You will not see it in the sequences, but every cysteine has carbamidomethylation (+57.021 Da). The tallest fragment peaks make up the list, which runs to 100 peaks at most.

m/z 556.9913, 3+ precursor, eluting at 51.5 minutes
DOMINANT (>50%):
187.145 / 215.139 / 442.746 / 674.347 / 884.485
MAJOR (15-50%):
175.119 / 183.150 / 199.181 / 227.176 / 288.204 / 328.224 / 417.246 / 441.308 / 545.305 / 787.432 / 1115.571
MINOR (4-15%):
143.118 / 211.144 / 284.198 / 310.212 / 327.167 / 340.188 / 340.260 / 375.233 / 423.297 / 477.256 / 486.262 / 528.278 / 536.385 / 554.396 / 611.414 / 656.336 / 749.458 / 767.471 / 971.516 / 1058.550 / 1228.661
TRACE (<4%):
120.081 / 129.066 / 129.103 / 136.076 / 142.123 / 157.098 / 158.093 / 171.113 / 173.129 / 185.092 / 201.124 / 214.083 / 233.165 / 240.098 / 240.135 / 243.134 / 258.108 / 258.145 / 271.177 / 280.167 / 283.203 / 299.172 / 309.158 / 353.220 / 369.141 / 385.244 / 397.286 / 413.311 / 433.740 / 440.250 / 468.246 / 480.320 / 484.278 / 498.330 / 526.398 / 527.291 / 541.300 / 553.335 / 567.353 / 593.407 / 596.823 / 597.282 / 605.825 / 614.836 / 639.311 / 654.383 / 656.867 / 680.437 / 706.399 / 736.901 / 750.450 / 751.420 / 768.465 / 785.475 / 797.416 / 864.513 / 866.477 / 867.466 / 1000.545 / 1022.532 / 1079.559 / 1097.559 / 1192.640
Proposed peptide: TIILLGSSPLEQEIR
Chance of being right: 0.99
Modified residues: none | Calculated monoisotopic mass: 1667.9458 Da | Share of listed intensity explained: 88%
Assignments: 175.119 [y1]; 288.204 [y2]; 417.246 [y3]; 545.305 [y4]; 674.347 [y5]; 787.432 [y6]; 884.485 [y7]; 442.746 [y7^2]; 971.516 [y8]; 486.262 [y8^2]; 1058.550 [y9]; 1115.571 [y10]; 1228.661 [y11]; 614.836 [y11^2]; 215.139 [b2]; 328.224 [b3]; 441.308 [b4]; 554.396 [b5]; 611.414 [b6]; 785.475 [b8]; 158.093 [y1-17]; 271.177 [y2-17]; 527.291 [y4-18]; 528.278 [y4-17]; 656.336 [y5-18]; 866.477 [y7-18]; 867.466 [y7-17]; 433.740 [y7-18^2]; 477.256 [y8-18^2]; 1097.559 [y10-18]; 605.825 [y11-18^2]; 310.212 [b3-18]; 423.297 [b4-18]; 536.385 [b5-18]; 593.407 [b6-18]; 680.437 [b7-18]; 767.471 [b8-18]; 864.513 [b9-18]; 187.145 [a2]; 413.311 [a4]; 526.398 [a5]; 143.118 [internal LG-28]; 157.098 [internal SP-28]; 171.113 [internal LG]; 183.150 [internal PL-28]; 185.092 [internal SP]; 199.181 [internal II-28]; 211.144 [internal PL]; 227.176 [internal II]; 240.098 [internal EQ-18]; 240.135 [internal LGS-18]; 243.134 [internal LE]; 258.108 [internal EQ]; 258.145 [internal LGS]; 284.198 [internal LLG]; 340.188 [internal PLE]; 340.260 [internal IIL]; 468.246 [internal PLEQ]

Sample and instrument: Biological source: Homo sapiens. Protease: trypsin. Method used for fragmentation: HCD.